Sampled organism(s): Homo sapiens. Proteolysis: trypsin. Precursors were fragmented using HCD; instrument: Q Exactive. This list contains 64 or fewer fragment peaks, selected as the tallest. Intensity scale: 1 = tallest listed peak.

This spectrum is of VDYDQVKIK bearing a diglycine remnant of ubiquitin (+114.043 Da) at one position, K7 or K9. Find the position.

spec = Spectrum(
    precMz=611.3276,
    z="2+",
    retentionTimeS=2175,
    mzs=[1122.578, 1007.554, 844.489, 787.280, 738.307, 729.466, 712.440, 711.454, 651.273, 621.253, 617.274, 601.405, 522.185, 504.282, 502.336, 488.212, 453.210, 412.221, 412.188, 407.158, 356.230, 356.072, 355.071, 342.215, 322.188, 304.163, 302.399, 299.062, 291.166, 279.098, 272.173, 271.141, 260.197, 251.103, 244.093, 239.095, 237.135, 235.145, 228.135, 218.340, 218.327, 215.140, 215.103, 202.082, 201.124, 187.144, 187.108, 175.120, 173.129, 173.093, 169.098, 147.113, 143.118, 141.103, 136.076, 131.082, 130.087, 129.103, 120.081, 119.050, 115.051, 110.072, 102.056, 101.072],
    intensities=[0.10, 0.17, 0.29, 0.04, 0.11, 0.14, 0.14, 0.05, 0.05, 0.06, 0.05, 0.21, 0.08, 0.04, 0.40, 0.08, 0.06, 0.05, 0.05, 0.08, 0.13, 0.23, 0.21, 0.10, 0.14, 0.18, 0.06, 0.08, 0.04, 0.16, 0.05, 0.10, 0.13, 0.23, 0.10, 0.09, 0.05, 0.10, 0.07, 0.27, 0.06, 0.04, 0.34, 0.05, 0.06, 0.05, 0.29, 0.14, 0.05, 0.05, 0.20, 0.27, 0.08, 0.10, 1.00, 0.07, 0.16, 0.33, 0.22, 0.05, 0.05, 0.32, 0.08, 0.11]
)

The fragment evidence, y1 at 147.113 and y2 at 260.197, agrees with K7 but not with K9. Answer: K7 (VDYDQVK[GG]IK).

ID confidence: very strong
Identified fragments: imm Q (101.072), y1-H2O (129.103), y1-NH3 (130.087), imm Y (136.076), y1 (147.113), a2 (187.108), b2 (215.103), QV internal (228.135), DQ internal (244.093), DY-CO internal (251.103), y2 (260.197), DY internal (279.098), VK[GG] internal (342.215), K[GG]I internal (356.230), YDQ internal (407.158), y3 (502.336), y7^2 (504.282), DYDQ internal (522.185), y4 (601.405), b5 (621.253), y5-NH3 (712.440), y5 (729.466), y6 (844.489), y7 (1007.554), y8 (1122.578)